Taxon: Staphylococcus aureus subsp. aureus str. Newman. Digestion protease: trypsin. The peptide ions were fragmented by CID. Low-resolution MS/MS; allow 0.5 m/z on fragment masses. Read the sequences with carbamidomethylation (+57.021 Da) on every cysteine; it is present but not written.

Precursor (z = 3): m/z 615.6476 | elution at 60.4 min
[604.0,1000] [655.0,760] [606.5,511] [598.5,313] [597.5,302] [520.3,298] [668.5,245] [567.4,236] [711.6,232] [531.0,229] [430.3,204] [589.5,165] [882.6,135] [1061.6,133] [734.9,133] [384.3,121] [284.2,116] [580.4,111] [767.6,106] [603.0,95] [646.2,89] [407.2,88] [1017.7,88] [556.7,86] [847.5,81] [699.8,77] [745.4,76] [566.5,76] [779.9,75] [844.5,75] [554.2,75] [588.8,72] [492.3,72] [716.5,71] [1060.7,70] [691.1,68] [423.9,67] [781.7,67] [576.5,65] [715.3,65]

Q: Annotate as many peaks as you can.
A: 655.0 is y12++, 606.5 is y11++, 597.5 is y11-H2O++, 520.3 is b5-NH3+ or y14+++, 668.5 is y6+, 567.4 is y5+, 711.6 is y13++, 531.0 is b10-H2O++, 430.3 is y4+, 589.5 is b11++, 882.6 is y8+, 1061.6 is b10-NH3+, 384.3 is y7++, 580.4 is b11-H2O++, 767.6 is y7+, 407.2 is b4-NH3+, 556.7 is y10++, 847.5 is b8-NH3+, 779.9 is y14++, 716.5 is b7-NH3+, 1060.7 is b10-H2O+, 423.9 is b8-H2O++

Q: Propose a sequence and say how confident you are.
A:
1. QGTHLPVMVDVTHSTGR[+10.0083] (99%)